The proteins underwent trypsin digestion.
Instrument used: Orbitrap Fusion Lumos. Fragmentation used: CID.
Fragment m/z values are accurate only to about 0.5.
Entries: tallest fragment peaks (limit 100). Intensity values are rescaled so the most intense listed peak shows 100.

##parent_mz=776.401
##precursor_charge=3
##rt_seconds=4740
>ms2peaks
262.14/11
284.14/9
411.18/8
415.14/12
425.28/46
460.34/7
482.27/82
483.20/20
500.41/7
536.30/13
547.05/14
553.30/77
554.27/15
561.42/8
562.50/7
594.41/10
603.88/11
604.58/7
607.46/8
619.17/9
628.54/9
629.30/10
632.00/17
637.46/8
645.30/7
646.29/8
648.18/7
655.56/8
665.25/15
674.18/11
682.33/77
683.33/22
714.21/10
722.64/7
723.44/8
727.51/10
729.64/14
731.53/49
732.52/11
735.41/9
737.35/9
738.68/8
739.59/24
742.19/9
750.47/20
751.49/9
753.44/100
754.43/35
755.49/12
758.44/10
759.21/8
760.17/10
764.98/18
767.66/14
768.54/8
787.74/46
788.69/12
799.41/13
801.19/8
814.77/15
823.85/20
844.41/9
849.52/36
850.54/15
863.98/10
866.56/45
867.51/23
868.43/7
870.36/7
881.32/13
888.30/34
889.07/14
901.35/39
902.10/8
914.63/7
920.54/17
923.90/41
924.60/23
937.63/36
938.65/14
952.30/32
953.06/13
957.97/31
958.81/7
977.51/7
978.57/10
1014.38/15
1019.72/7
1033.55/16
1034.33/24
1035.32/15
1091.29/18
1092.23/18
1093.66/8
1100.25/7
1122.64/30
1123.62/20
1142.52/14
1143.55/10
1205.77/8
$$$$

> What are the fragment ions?
262.14: y2
425.28: y3
482.27: y4
483.20: y4 isotope
536.30: b5
547.05: b10 2+
553.30: y5
554.27: y5 isotope
594.41: b11-H2O 2+
632.00: b12 2+
637.46: b6
682.33: y6
683.33: y6 isotope
731.53: b14 2+
735.41: y7-H2O
750.47: b7
751.49: b7 isotope
753.44: y7
754.43: y7 isotope
823.85: b16 2+
849.52: b8
850.54: b8 isotope
866.56: y8
867.51: y8 isotope
888.30: b17 2+
914.63: b18-H2O 2+
920.54: y9-NH3
923.90: b18 2+
937.63: y9
938.65: y9 isotope
952.30: b19 2+
977.51: b9
1033.55: b20 2+
1091.29: b21 2+
1122.64: y11
1123.62: y11 isotope
1205.77: b11

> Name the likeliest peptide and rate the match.
HLDAVTLVQDLGQALAEAGYDK (0.99)